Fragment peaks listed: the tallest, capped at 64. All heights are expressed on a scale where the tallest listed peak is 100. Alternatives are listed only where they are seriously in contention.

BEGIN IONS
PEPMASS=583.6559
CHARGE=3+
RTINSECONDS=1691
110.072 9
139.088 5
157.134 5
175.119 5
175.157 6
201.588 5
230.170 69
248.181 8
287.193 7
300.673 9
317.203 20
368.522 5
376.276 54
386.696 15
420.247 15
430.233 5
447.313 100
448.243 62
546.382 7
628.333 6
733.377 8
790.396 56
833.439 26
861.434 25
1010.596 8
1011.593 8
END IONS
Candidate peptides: {"(tmt)-SMPTSGALDNVAK(tmt)": 0.99}
Modifications: a TMT 6/10/11-plex tag on the N-terminus and a TMT 6/10/11-plex tag on K13; Error: -4.9 ppm; Share of listed intensity explained: 83%; Bond coverage: 8 of 12; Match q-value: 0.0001; Residues the ladder does not order: P3-S5, L8-N10
Fragment annotation: y1 at 376.276, y2 at 447.313, y3 at 546.382, b1 at 317.203, b2 at 448.243, b5 at 733.377, b6 at 790.396, b7 at 861.434, b2-H2O at 430.233, b4-H2O at 628.333, a2 at 420.247, a7 at 833.439, cleaved tag at 230.170

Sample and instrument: The sample comes from Danio rerio. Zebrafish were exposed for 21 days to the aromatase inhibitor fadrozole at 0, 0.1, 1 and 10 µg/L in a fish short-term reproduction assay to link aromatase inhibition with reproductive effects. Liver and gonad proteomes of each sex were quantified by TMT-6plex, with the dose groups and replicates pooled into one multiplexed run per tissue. Enzyme: trypsin. The instrument was Q Exactive.